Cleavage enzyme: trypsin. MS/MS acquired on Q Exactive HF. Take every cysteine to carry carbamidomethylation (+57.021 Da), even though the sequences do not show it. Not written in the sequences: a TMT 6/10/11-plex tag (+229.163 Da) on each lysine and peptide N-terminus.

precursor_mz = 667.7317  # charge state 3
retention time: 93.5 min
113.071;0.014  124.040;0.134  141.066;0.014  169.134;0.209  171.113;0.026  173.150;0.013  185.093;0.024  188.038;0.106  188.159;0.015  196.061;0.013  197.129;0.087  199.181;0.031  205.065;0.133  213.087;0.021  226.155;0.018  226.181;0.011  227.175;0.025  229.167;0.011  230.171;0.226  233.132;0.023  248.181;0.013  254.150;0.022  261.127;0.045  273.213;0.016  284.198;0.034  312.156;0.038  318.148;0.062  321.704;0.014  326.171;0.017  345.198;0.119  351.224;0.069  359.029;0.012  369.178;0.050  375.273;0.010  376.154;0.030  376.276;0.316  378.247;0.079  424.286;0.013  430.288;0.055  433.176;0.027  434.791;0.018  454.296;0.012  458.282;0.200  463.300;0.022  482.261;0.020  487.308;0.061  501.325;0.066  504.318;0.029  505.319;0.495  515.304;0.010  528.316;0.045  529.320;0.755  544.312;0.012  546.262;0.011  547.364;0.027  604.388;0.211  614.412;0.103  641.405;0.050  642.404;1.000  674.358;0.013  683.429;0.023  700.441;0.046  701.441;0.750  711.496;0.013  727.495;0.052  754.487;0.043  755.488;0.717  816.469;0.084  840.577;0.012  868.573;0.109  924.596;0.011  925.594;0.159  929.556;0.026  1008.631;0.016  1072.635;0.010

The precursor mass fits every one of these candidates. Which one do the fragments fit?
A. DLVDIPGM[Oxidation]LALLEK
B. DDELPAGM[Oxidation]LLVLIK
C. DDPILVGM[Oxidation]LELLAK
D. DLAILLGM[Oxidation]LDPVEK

D, i.e. DLAILLGM[Oxidation]LDPVEK. Series b and y, matched ions: 4 for A, 2 for B, 2 for C and 15 for D.

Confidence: 0.99
Labelled peaks:
- 169.134: internal PV-CO
- 171.113: internal LG
- 185.093: internal DP-CO
- 197.129: internal PV
- 199.181: internal IL-CO
- 205.065: internal GM[Oxidation]
- 213.087: internal DP
- 227.175: internal IL
- 230.171: tag ion
- 233.132: internal M[Oxidation]L-CO
- 261.127: internal M[Oxidation]L
- 284.198: internal LLG
- 312.156: internal DPV
- 318.148: internal LGM[Oxidation]
- 326.171: internal LDP
- 345.198: b1
- 351.224: y4²⁺
- 376.154: internal M[Oxidation]LD
- 376.276: y1
- 430.288: a2
- 433.176: internal GM[Oxidation]LD
- 458.282: b2
- 487.308: y2-H2O
- 501.325: a3
- 505.319: y2
- 515.304: y12³⁺
- 529.320: b3
- 604.388: y3
- 614.412: a4
- 642.404: b4
- 683.429: y4-H2O
- 701.441: y4
- 727.495: a5
- 755.488: b5
- 816.469: y5
- 840.577: a6
- 868.573: b6
- 925.594: b7
- 929.556: y6
- 1008.631: b8-CH4SO
- 1072.635: b8